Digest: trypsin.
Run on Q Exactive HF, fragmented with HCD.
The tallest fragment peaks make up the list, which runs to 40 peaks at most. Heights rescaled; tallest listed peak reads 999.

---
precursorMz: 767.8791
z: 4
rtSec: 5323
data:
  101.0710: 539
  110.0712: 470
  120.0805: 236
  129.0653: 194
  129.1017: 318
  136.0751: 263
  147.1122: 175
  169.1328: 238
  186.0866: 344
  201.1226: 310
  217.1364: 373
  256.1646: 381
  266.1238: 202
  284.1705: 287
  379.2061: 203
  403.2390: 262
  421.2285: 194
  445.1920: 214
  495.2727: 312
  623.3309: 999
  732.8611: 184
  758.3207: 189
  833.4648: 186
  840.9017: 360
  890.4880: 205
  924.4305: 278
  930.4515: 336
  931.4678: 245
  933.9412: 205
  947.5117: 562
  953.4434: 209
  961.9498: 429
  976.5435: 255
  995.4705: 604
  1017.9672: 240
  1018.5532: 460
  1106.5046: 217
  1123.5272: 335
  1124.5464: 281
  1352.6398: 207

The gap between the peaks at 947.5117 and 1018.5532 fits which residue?
The spacing comes out at 71.0415. That corresponds to alanine (A), residue mass 71.0371.

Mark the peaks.
* 101.0710 = imm Q
* 110.0712 = imm H
* 129.0653 = int(GA)
* 129.1017 = y1-H2O
* 147.1122 = y1
* 186.0866 = int(QG)
* 217.1364 = a2
* 266.1238 = int(HQ)
* 284.1705 = y2
* 379.2061 = int(IHQ)
* 421.2285 = y3
* 445.1920 = int(TDID)
* 495.2727 = b4
* 623.3309 = b5
* 732.8611 = y12++
* 833.4648 = b7
* 840.9017 = y14++
* 890.4880 = b8
* 924.4305 = y7
* 931.4678 = y8-CH4SO
* 947.5117 = b9
* 953.4434 = y17-NH3++
* 961.9498 = y17++
* 995.4705 = y8
* 1018.5532 = b10
* 1106.5046 = y9-NH3
* 1123.5272 = y9

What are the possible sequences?
IMIHQPLGGAQGGQTDIDIQANEM(ox)LHHK
Est. probability: 0.99

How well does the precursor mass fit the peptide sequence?
Against the calculated m/z of 767.8815, the error is -3.1 ppm.

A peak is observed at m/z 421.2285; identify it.
The m/z 421.2285 peak is y3, meaning the last 3 residues (HHK), charge 1+.

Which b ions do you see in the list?
b4, b5, b7, b8, b9 and b10.